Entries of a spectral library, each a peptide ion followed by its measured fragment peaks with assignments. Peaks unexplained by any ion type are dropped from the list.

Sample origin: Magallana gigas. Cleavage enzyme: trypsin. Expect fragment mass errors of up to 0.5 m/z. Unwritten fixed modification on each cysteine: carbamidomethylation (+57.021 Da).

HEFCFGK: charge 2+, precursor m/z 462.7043
mass=239.12;height=0.081 "a(2)"
mass=249.12;height=0.252 "b(2)-H2O"
mass=267.13;height=0.383 "b(2)"
mass=351.25;height=0.154 "y(3)"
mass=511.22;height=0.096 "y(4)"
mass=658.27;height=1.000 "y(5)"
mass=659.30;height=0.333 "y(5) 13C"
mass=703.23;height=0.093 "b(5)-H2O"
mass=721.23;height=0.127 "b(5)"
mass=778.30;height=0.186 "b(6)"
mass=779.26;height=0.085 "b(6) 13C"
mass=787.30;height=0.560 "y(6)"
mass=788.33;height=0.250 "y(6) 13C"
Probability: 0.99

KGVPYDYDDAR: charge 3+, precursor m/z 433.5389
mass=136.09;height=0.172 "Imm-Y"
mass=285.26;height=0.316 "b(3)"
mass=320.33;height=0.794 "y(5)++"
mass=330.70;height=0.325 "b(6)++"
mass=361.37;height=0.543 "y(3)"
mass=377.72;height=0.289 "y(6)++"
mass=382.22;height=0.195 "b(4)"
mass=412.35;height=0.540 "b(7)++"
mass=450.31;height=0.157 "y(7)-H2O++"
mass=469.81;height=0.277 "b(8)++"
mass=476.25;height=1.000 "y(4)"
mass=498.76;height=0.193 "y(8)-H2O++"
mass=507.87;height=0.462 "y(8)++"
mass=527.52;height=0.194 "b(9)++"
mass=545.34;height=0.221 "b(5)"
mass=639.30;height=0.464 "y(5)"
mass=660.37;height=0.867 "b(6)"
mass=661.39;height=0.161 "b(6) 13C"
Probability: 0.99